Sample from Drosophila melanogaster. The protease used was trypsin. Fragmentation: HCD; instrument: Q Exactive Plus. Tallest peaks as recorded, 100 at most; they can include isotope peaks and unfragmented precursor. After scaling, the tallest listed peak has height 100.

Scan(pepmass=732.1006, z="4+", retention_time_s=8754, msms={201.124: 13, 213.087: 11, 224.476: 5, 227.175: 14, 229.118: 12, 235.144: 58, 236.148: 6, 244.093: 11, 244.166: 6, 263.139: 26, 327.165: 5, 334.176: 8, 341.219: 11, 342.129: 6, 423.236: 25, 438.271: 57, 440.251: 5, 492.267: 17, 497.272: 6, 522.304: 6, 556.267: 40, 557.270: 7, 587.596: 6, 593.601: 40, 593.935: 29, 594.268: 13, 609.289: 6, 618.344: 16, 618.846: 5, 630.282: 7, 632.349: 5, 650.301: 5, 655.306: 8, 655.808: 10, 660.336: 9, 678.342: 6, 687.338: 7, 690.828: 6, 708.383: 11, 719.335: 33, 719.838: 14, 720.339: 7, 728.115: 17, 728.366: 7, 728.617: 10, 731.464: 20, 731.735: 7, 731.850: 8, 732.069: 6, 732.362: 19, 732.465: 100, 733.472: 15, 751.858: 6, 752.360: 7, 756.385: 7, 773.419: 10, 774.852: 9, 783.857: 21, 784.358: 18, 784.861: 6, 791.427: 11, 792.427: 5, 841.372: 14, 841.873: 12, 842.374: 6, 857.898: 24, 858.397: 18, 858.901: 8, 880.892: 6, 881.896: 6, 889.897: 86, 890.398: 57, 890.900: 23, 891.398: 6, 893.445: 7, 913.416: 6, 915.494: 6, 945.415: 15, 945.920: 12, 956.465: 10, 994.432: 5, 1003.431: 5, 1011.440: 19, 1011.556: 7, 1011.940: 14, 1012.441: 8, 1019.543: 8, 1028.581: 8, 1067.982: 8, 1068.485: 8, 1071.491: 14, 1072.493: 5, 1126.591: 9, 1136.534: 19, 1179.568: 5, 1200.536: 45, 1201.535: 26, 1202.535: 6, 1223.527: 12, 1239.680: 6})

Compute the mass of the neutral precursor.
Multiplying (m/z − 1.00728) by 4 gives a neutral mass of 2924.373 Da.

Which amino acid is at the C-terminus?
Arginine, written R.

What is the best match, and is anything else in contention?
SLGSLGYLLDQPDEGASNSQHSIPHM[Oxidation]R
Conf.: almost certain, 99%
Alternatives: nothing close

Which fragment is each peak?
b2 at 201.124, b4-H2O at 327.165, internal-LGY at 334.176, internal-PDE at 342.129, b5-H2O at 440.251, y4-CH4SO at 492.267, b6-H2O at 497.272, y4 at 556.267, y4 M+1 at 557.270, y16 3+ at 593.601, y16 3+ M+1 at 593.935, y16 3+ M+2 at 594.268, y11 2+ at 655.306, y11 2+ M+1 at 655.808, b7-H2O at 660.336, b7 at 678.342, y13-CH4SO 2+ at 687.338, y12 2+ at 690.828, y13 2+ at 719.335, y13 2+ M+1 at 719.838, y13 2+ M+2 at 720.339, y14-CH4SO 2+ at 751.858, y14-CH4SO 2+ M+1 at 752.360, y6 at 756.385, b8-H2O at 773.419, y14-H2O 2+ at 774.852, y14 2+ at 783.857, y14 2+ M+1 at 784.358, y14 2+ M+2 at 784.861, b8 at 791.427, b8 M+1 at 792.427, y15 2+ at 841.372, y15 2+ M+1 at 841.873, y15 2+ M+2 at 842.374, y16-CH4SO 2+ at 857.898, y16-CH4SO 2+ M+1 at 858.397, y16-CH4SO 2+ M+2 at 858.901, y16-H2O 2+ at 880.892, y16 2+ at 889.897, y16 2+ M+1 at 890.398, y16 2+ M+2 at 890.900, y16 2+ M+3 at 891.398, y7 at 893.445, y17-NH3 2+ at 945.415, y17-NH3 2+ M+1 at 945.920, y18 2+ at 1011.440, y18 2+ M+1 at 1011.940, y18 2+ M+2 at 1012.441, b10 at 1019.543, y19 2+ at 1067.982, y19 2+ M+1 at 1068.485

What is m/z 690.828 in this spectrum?
The peak at m/z 690.828 is the ion y12 2+, which here means the last 12 residues (ASNSQHSIPHMR), charge 2+.

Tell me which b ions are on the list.
b2, b7, b8 and b10.

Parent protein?
GH16847p (Tbc1d8-9, Q9VP46), residues 1108 to 1134.